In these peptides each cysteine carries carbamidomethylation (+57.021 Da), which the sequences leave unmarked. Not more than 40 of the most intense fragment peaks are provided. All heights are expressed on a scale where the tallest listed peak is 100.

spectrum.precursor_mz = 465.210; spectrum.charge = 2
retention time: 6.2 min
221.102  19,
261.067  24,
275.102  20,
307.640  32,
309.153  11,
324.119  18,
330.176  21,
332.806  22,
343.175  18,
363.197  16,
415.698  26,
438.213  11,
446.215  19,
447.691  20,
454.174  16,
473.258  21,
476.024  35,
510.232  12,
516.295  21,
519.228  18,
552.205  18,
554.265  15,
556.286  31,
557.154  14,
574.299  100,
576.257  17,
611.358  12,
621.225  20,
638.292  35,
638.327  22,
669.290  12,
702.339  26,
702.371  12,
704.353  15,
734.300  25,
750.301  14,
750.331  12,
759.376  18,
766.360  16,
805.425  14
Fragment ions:
* 363.20 = y3
* 510.23 = y4
* 638.29 = y5
* 766.36 = y6
* 275.10 = b2-NH3
Candidate sequences: {"YQQM[+15.9949]TSR": "probable, 90%"}
Modifications: oxidation on M4 | Formula: C37H60N12O14S | Monoisotopic mass: 928.4073 Da | Bond coverage: 4 of 6 | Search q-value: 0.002 | Taxon: Caulobacter vibrioides | Order not shown by the fragments: T5-R7

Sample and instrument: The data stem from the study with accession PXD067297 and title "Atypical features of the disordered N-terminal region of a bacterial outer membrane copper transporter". The sample was obtained from Caulobacter vibrioides NA1000. Sample details: strain: NA1000; medium: PYE. The proteins were cleaved with trypsin. What were the spectra measured on? timsTOF Pro.